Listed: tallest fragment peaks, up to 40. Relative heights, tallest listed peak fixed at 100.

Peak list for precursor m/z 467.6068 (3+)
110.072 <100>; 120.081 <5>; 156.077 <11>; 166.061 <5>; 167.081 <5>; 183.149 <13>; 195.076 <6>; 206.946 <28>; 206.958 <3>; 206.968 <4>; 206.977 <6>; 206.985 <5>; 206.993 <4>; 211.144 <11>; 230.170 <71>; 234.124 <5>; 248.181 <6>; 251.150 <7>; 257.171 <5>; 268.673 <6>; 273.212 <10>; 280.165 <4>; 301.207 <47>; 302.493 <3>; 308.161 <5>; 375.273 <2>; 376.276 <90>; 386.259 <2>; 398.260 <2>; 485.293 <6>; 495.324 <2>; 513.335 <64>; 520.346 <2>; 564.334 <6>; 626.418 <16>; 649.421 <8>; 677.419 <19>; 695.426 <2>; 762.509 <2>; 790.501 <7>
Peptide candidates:
1. [TMT6plex]-APS[Phospho]PLLHK[TMT6plex] (confidence 0.99)
Precursor error: -0.6 ppm; Matched intensity: 78%; Protein match: Protein chibby homolog 2 (CBY2, Q8NA61); Residues: 214-221; Protein's organism: Homo sapiens; Observed mass: 1399.799 Da
Ions assigned:
m/z 110.072: imm H
m/z 376.276: y1
m/z 230.170: tag ion
m/z 513.335: y2
m/z 301.207: b1
m/z 677.419: b5-H3PO4
m/z 626.418: y3
m/z 183.149: internal-PL-CO
m/z 211.144: internal-PL
m/z 273.212: a1
m/z 790.501: b6-H3PO4
m/z 251.150: internal-LH
m/z 564.334: b4-H3PO4
m/z 257.171: y2(2+)
m/z 495.324: y2-H2O
m/z 398.260: b2

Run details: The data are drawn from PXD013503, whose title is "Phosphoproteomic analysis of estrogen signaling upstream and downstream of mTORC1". Sample origin: Homo sapiens. Sample conditions: strain: MCF-7; material: cells; mixed conditions: estrogen; estrogen plus rapamycin. Instrument | Q Exactive.